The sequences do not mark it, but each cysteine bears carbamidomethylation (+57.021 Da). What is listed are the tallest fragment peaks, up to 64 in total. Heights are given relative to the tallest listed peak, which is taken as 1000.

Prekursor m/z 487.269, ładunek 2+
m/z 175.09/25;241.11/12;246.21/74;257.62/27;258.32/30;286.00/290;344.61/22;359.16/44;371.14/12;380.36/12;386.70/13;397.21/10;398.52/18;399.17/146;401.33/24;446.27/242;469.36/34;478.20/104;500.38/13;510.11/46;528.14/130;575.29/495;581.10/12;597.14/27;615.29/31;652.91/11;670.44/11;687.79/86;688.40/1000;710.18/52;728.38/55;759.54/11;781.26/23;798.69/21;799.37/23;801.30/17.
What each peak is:
m/z 175.09: y1
m/z 286.00: b3
m/z 344.61: y6²⁺
m/z 359.16: y3
m/z 399.17: b4
m/z 446.27: y4
m/z 478.20: parent-H2O²⁺
m/z 510.11: b5-H2O
m/z 528.14: b5
m/z 575.29: y5
m/z 597.14: b6-H2O
m/z 615.29: b6
m/z 688.40: y6
m/z 781.26: b8-H2O
m/z 799.37: b8
First choice: VDAIESALR, highly likely
Mods: none | Formula: C41H72N12O15 | Bond coverage: 5 of 8 | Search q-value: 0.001 | Residues whose order the peaks leave open: V1-A3, A7-L8

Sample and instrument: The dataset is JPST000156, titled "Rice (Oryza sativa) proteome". The sample derives from Oryza sativa. Protease used: trypsin. The measurements were made on LTQ Orbitrap. Expect fragment mass errors of up to 0.5 m/z.